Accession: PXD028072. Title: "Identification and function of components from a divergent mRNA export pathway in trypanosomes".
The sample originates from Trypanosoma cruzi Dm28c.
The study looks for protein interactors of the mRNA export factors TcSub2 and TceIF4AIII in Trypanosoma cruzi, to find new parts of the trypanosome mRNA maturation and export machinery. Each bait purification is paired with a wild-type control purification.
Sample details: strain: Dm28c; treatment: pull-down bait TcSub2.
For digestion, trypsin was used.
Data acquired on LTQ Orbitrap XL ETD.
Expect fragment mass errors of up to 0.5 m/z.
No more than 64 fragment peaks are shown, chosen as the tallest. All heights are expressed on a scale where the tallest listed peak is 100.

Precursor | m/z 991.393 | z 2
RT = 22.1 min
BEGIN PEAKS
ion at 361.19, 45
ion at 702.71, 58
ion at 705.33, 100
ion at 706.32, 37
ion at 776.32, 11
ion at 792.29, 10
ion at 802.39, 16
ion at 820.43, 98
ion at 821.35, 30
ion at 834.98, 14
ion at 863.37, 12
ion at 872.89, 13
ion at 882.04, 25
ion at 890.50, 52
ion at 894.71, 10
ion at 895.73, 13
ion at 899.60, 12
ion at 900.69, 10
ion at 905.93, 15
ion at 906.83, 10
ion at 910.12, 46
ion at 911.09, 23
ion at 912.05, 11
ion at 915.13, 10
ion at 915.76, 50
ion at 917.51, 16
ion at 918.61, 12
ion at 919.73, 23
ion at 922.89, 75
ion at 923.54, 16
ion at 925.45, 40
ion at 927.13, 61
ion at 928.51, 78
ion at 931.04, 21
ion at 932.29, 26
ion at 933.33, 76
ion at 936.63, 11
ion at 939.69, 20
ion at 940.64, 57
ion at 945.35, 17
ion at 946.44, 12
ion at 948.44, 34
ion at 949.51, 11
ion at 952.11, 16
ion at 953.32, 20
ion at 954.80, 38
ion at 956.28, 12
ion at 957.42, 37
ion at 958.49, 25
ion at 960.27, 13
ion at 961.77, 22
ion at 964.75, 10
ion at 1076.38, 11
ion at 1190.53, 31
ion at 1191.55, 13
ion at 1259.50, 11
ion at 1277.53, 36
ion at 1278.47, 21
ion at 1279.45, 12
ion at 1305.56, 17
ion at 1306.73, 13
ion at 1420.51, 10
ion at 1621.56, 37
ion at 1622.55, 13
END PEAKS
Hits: {"SDNNMDDNQKN[+0.9840]GATDGER": "very strong, 98%"}
Mods: deamidation on N11
Chemical formula: C73H116N26O37S
Calculated monoisotopic mass: 1980.7715 Da
Backbone bonds with an ion: 10 of 17
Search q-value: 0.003
From protein: RRM domain-containing protein (TCDM_05498, V5BN95)
Taxon: Trypanosoma cruzi
Measured neutral mass: 1980.771 Da
Identified fragments:
361.19  y_3
705.33  y_7
706.32  y_7 M+1
776.32  y_14++
792.29  b_7
802.39  y_8-H2O or b_15-H2O++
820.43  y_8
821.35  y_8 M+1
890.50  y_16++
948.44  y_9
949.51  y_9 M+1
1076.38  y_10
1190.53  y_11
1191.55  y_11 M+1
1259.50  b_11-H2O
1277.53  b_11
1278.47  b_11 M+1
1305.56  y_12
1306.73  y_12 M+1
1420.51  y_13
1621.56  b_15
1622.55  b_15 M+1